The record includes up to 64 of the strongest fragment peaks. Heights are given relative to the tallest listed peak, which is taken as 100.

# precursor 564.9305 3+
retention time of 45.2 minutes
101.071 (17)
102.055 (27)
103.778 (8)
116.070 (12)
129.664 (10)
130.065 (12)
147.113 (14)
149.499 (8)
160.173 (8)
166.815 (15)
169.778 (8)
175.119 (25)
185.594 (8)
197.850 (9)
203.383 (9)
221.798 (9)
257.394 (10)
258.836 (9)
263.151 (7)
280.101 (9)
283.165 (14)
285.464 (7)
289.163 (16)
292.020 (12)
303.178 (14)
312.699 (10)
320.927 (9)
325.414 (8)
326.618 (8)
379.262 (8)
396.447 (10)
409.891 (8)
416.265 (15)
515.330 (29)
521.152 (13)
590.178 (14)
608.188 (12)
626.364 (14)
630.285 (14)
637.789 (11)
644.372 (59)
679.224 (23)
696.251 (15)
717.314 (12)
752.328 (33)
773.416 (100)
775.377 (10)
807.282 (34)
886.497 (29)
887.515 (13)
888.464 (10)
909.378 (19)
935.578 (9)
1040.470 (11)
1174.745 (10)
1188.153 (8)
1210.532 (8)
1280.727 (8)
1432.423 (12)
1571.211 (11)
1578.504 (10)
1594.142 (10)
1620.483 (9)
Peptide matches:
1. M[Oxidation]DEESAQIEEVLQR [99%]
Mods: oxidation on M1; Molecular formula: C68H113N19O29S; Calculated mass: 1691.7672 Da; Protein: Utrophin (UTRN, P46939); Protein positions: 1802-1815; Protein's organism: Homo sapiens; Neutral mass: 1691.770 Da; Residues the ladder does not order: M1-E4
Marked peaks: 101.071 (immonium Q), 102.055 (immonium E), 175.119 (y1), 303.178 (y2), 416.265 (y3), 515.330 (y4), 521.152 (b4), 590.178 (b5-H2O), 608.188 (b5), 626.364 (y5-H2O), 644.372 (y5), 679.224 (b6), 773.416 (y6), 807.282 (b7), 886.497 (y7)

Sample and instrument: The sample derives from Homo sapiens. Experimental condition: clinical group: histologically normal; time: adult; material: adrenal gland; extract: basic reversed-phase peptide fractionation; method: basic reversed-phase fractionation, LTQ Orbitrap Velos; fraction: 27. Protein digestion was performed with trypsin. Precursor fragmentation: HCD.